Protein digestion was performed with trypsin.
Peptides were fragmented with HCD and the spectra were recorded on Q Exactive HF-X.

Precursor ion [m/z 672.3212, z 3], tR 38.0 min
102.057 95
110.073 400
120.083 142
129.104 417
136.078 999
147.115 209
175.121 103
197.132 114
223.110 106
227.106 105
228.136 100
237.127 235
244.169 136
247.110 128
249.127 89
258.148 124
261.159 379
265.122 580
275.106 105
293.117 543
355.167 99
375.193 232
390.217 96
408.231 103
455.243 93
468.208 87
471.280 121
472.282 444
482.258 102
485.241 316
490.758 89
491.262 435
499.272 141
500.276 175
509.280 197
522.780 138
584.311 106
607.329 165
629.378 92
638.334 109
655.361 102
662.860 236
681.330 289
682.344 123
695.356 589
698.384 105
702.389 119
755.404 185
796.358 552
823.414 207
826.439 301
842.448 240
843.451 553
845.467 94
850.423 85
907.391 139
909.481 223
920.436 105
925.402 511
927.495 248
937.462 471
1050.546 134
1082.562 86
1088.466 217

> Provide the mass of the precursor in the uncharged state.
2013.942 Da, from (m/z − 1.00728) × 3.

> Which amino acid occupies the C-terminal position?
The residue is lysine (K).

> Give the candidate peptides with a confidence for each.
KETLPEGATYEDGDTFNK
Estimated confidence: 99%

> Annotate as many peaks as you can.
ion	m/z
imm E	102.057
imm F	120.083
y1-H2O	129.104
imm Y	136.078
y1	147.115
internal-PE	227.106
internal-TY-CO	237.127
internal-TY-H2O	247.110
internal-TF	249.127
b2	258.148
y2	261.159
internal-TY	265.122
internal-YE-H2O	275.106
internal-YE	293.117
internal-PEGA	355.167
y3-H2O	390.217
y3	408.231
b9-H2O²⁺	455.243
b4	472.282
y4	509.280
y6	681.330
b6	698.384
b7	755.404
y7	796.358
b8	826.439
y8-H2O	907.391
b9-H2O	909.481
y8	925.402
b9	927.495
y9	1088.466

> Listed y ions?
y1, y2, y3, y4, y6, y7, y8 and y9.

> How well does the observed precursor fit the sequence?
m/z (calc) = 672.3129; error = +12.4 ppm.

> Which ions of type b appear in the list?
b2, b4, b6, b7, b8 and b9.

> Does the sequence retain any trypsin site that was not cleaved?
It contains 1, located after K1.